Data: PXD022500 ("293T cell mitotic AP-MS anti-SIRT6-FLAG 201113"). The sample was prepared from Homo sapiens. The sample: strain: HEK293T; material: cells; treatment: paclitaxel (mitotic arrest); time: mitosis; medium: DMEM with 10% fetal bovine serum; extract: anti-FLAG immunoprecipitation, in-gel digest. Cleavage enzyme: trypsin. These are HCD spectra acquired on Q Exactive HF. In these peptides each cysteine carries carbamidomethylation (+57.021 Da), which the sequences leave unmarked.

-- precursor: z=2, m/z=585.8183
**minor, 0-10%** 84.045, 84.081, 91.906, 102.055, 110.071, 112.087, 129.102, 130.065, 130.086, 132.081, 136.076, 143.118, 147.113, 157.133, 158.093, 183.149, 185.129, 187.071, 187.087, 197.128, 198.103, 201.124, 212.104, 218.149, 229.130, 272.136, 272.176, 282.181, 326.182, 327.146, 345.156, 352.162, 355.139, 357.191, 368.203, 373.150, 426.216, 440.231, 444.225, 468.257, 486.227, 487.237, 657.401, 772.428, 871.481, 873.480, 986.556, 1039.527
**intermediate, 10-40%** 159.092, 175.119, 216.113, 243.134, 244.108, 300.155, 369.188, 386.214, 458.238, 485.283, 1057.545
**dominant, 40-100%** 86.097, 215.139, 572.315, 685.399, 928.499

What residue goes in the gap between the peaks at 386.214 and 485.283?
gap=99.069; residue=valine (V); residue mass=99.068

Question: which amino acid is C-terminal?
Arginine, written R.

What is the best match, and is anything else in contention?
IEGWLSVPNR (prob. 99%)

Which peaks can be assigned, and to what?
84.05 -> immonium E-H2O, 86.10 -> immonium L/I, 102.06 -> immonium E, 112.09 -> immonium R-NH3, 158.09 -> y1-NH3, 159.09 -> immonium W, 175.12 -> y1, 187.07 -> int EG, 197.13 -> int VP, 201.12 -> int LS, 212.10 -> int PN, 215.14 -> a2, 216.11 -> int GW-CO, 243.13 -> b2, 244.11 -> int GW, 272.14 -> y2-NH3, 300.16 -> b3, 355.14 -> int EGW-H2O, 357.19 -> int GWL, 368.20 -> y3-H2O, 369.19 -> y3-NH3, 373.15 -> int EGW, 386.21 -> y3, 444.23 -> int GWLS, 468.26 -> y4-NH3, 485.28 -> y4, 572.32 -> y5, 685.40 -> y6, 871.48 -> y7, 928.50 -> y8, 1039.53 -> y9-H2O, 1057.55 -> y9

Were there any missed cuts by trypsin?
There are none.

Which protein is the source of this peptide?
Rho-associated protein kinase 1 (ROCK1, Q13464), residues 1121 to 1130.

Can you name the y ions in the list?
y1, y3, y4, y5, y6, y7, y8 and y9.

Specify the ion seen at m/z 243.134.
m/z 243.134 is labelled b2, which refers to the first 2 residues (IE), charge 1+.